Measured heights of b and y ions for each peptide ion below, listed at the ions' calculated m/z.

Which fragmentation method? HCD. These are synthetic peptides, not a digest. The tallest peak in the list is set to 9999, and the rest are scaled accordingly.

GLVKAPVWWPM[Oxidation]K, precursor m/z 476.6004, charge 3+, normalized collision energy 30
> 147.113 = 1400 = y1
> 171.113 = 800 = b2
> 270.181 = 200 = b3
> 283.687 = 600 = b6 2+
> 294.148 = 1200 = y2
> 382.183 = 300 = y5 2+
> 391.201 = 9999 = y3
> 398.276 = 500 = b4
> 469.313 = 3798 = b5
> 566.366 = 1200 = b6
> 577.280 = 2500 = y4
> 629.344 = 500 = y10 2+
> 665.434 = 3701 = b7
> 763.360 = 1100 = y5
> 851.514 = 1999 = b8
> 959.481 = 600 = y7
> 1030.518 = 200 = y8

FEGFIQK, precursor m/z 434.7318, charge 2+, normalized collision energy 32
> 147.113 = 1899 = y1
> 275.171 = 4099 = y2
> 277.118 = 3401 = b2
> 334.140 = 3100 = b3
> 388.255 = 2800 = y3
> 481.208 = 300 = b4
> 535.324 = 800 = y4
> 592.345 = 9999 = y5
> 721.388 = 4699 = y6

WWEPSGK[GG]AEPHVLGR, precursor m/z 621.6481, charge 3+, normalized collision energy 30
> 175.119 = 700 = y1
> 232.140 = 700 = y2
> 291.180 = 300 = y5 2+
> 339.706 = 1000 = y6 2+
> 345.224 = 1500 = y3
> 373.166 = 1899 = b2
> 439.746 = 200 = y8 2+
> 444.293 = 800 = y4
> 502.208 = 800 = b3
> 560.815 = 400 = y9 2+
> 589.325 = 1200 = y10 2+
> 632.841 = 1300 = y11 2+
> 678.405 = 3899 = y6
> 681.368 = 9999 = y12 2+
> 745.889 = 1200 = y13 2+
> 807.447 = 900 = y7
> 838.929 = 800 = y14 2+
> 878.484 = 1500 = y8
> 1177.644 = 200 = y10

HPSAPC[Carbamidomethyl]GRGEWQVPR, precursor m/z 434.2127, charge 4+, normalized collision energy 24
> 136.589 = 600 = y2 2+
> 175.119 = 1800 = y1
> 186.124 = 100 = y3 2+
> 235.119 = 3200 = b2
> 272.172 = 9999 = y2
> 322.151 = 600 = b3
> 371.240 = 7201 = y3
> 393.188 = 3300 = b4
> 412.517 = 800 = b11 3+
> 447.888 = 2700 = y11 3+
> 455.204 = 200 = b12 3+
> 490.241 = 400 = b5
> 499.299 = 1999 = y4
> 525.233 = 4499 = b10 2+
> 542.786 = 2199 = y9 2+
> 618.272 = 4699 = b11 2+
> 622.801 = 1999 = y10 2+
> 671.328 = 1000 = y11 2+
> 682.302 = 5097 = b12 2+

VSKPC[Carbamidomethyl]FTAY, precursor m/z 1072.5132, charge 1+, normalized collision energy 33
> 253.118 = 500 = y2
> 315.203 = 300 = b3
> 354.166 = 300 = y3
> 412.255 = 500 = b4
> 501.234 = 700 = y4
> 572.286 = 500 = b5
> 661.265 = 300 = y5
> 719.354 = 1100 = b6
> 758.318 = 9999 = y6
> 820.402 = 1100 = b7
> 886.413 = 3000 = y7
> 891.439 = 1100 = b8
> 973.445 = 700 = y8

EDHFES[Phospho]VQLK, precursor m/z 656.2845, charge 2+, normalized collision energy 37
> 147.113 = 9999 = y1
> 245.077 = 400 = b2
> 260.197 = 5497 = y2
> 382.136 = 8900 = b3
> 388.255 = 1800 = y3
> 487.324 = 1600 = y4
> 529.204 = 2500 = b4
> 534.250 = 400 = y8 2+
> 658.247 = 1999 = b5

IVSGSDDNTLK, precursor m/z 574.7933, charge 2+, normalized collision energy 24
> 213.160 = 4399 = b2
> 300.192 = 400 = b3
> 468.717 = 600 = y9 2+
> 518.251 = 400 = y10 2+
> 590.314 = 100 = y5
> 705.341 = 200 = y6
> 792.373 = 300 = y7
> 849.395 = 800 = y8
> 936.427 = 9999 = y9
> 1035.495 = 500 = y10

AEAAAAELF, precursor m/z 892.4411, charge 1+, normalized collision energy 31
> 166.086 = 700 = y1
> 201.087 = 4099 = b2
> 272.124 = 9999 = b3
> 279.170 = 1600 = y2
> 343.161 = 8798 = b4
> 414.198 = 8700 = b5
> 485.235 = 5698 = b6
> 614.278 = 4799 = b7
> 727.362 = 800 = b8

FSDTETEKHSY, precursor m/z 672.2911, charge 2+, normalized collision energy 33
> 182.081 = 2700 = y1
> 235.108 = 6601 = b2
> 269.113 = 6098 = y2
> 350.135 = 3701 = b3
> 382.682 = 300 = y6 2+
> 406.172 = 9999 = y3
> 447.204 = 700 = y7 2+
> 451.182 = 1899 = b4
> 497.727 = 3999 = y8 2+
> 534.267 = 4199 = y4
> 538.238 = 1100 = b9 2+
> 555.241 = 4399 = y9 2+
> 580.225 = 800 = b5
> 581.754 = 3701 = b10 2+
> 598.757 = 9101 = y10 2+
> 681.273 = 400 = b6
> 764.357 = 7797 = y6
> 810.315 = 400 = b7
> 893.400 = 4499 = y7
> 994.448 = 4799 = y8
> 1109.475 = 5297 = y9
> 1162.501 = 300 = b10
> 1196.507 = 3300 = y10